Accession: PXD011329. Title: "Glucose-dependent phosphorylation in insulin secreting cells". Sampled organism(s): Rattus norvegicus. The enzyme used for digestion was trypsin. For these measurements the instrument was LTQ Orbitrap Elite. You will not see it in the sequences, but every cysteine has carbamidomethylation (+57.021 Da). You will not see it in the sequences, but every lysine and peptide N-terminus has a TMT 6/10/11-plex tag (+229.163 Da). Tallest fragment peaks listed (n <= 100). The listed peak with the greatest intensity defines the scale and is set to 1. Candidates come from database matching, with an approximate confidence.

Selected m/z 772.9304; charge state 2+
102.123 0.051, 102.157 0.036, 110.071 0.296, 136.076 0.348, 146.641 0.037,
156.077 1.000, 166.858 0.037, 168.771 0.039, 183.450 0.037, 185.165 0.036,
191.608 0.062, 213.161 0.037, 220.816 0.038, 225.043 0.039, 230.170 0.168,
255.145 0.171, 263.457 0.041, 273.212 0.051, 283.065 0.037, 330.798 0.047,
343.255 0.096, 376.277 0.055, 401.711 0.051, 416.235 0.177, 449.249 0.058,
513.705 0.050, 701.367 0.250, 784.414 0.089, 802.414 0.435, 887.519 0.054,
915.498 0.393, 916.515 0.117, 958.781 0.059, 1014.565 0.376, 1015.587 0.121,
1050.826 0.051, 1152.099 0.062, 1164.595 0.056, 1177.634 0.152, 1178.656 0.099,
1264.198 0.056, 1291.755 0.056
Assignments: 156.077 [y_1 +H]; 255.145 [y_2 +V]; 416.235 [b_2 +AD]; 701.367 [b_5 +IGD]; 802.414 [b_6 +T]; 915.498 [b_7 +I]; 1014.565 [b_8 +V]; 1177.634 [b_9 +Y]; 273.212 [a_1]; 185.165 [int. IV-CO]; 213.161 [int. IV]; 110.071 [imm H]; 136.076 [imm Y]; 230.170 [whole tag]
Leading candidate: ADIGDTIVYLVH
Est. probability: 99%
Mods: only the fixed ones; Elemental formula: C68[13C]4H114N15[15N]O21; Mass error: +0.9 ppm; Backbone bonds with an ion: 8 of 11; From protein: Leucine--tRNA ligase, cytoplasmic (Lars1, Q5PPJ6); Protein's organism: Rattus norvegicus